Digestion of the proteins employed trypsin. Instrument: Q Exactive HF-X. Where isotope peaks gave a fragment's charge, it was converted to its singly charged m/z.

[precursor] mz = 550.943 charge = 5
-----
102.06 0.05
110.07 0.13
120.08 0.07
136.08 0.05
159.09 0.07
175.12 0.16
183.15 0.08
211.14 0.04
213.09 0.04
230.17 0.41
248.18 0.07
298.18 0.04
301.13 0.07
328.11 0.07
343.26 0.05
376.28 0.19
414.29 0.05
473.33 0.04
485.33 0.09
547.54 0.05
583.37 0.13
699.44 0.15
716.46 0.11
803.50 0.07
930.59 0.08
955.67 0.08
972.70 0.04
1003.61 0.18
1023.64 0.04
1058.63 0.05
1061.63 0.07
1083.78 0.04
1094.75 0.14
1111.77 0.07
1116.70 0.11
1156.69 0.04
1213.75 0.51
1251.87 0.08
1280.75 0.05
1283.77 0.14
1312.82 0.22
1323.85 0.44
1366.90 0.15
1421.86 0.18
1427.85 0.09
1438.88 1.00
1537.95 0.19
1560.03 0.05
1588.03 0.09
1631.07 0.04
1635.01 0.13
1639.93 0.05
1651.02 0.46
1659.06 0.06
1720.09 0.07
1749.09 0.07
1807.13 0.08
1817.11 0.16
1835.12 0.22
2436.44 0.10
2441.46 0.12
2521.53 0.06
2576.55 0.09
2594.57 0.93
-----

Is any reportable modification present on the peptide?
Yes - a TMT 6/10/11-plex tag on the N-terminus, a TMT 6/10/11-plex tag on K5 and a TMT 6/10/11-plex tag on K18.

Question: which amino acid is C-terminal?
Arginine (R)

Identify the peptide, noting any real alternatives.
[+229.1629]-LAALK[+229.1629]RPDDVPLSLSPSK[+229.1629]R 99%

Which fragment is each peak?
175.12 y1, 183.15 PL-CO internal, 211.14 PL internal, 213.09 PD internal, 230.17 whole tag, 298.18 PLS internal, 328.11 PDD internal, 343.26 b1, 414.29 b2, 485.33 b3, 547.54 precursor-NH3^5, 583.37 b12+++, 699.44 y4-NH3, 716.46 y4, 803.50 y5, 955.67 b5, 1003.61 y7, 1083.78 a6, 1094.75 b6-NH3, 1111.77 b6, 1116.70 y8, 1213.75 y9, 1312.82 y10, 1323.85 b8, 1421.86 b9-NH3, 1427.85 y11, 1438.88 b9, 1537.95 b10, 1635.01 b11, 1639.93 y13, 1807.13 a13, 1817.11 b13-H2O, 1835.12 b13

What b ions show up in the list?
b1, b2, b3, b5, b6, b8, b9, b10, b11, b12 and b13.

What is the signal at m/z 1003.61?
m/z 1003.61 represents y7, namely the last 7 residues (SLSPSKR), charge 1+.